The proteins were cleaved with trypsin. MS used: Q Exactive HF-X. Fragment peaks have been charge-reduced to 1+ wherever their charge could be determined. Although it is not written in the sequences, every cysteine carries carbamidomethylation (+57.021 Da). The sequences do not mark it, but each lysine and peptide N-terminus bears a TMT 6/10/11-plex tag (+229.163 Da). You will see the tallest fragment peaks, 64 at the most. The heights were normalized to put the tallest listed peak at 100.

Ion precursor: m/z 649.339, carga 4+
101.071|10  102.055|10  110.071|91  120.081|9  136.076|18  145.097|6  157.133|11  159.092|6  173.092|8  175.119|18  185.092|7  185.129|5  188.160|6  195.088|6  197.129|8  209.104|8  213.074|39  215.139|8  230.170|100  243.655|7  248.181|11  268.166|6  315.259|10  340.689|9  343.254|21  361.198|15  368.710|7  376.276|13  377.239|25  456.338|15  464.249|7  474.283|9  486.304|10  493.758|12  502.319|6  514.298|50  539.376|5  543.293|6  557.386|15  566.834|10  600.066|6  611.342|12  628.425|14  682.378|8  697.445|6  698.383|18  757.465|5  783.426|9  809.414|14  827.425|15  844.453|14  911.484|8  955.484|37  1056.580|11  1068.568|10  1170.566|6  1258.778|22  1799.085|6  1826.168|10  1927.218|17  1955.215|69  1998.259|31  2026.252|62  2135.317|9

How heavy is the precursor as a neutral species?
2593.327 Da, obtained as 4 × (m/z − 1.00728).

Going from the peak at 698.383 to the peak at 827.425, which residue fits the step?
Gap of 129.042 observed, consistent with residue mass 129.043 for glutamate (E).

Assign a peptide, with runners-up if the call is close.
FHPSEQLALTASGDQTAHIWR
Confidence in the match: 0.99

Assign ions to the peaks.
{"y1": 175.119, "y2": 361.198, "y3": 474.283, "y5": 682.378, "y6": 783.426, "y7": 911.484, "y10": 1170.566, "b1": 377.239, "b2": 514.298, "b4": 698.383, "b5": 827.425, "b6": 955.484, "b7": 1068.568, "b4-H2O^2+": 340.689, "b5-H2O": 809.414, "a2": 486.304, "immonium Q": 101.071, "immonium E": 102.055, "immonium H": 110.071, "immonium F": 120.081, "immonium W": 159.092, "intact tag": 230.170}

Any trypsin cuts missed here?
It has none.

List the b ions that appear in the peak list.
b1, b2, b4, b5, b6 and b7.

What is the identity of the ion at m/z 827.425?
Assignment for m/z 827.425: b5, i.e. the first 5 residues (FHPSE), charge 1+.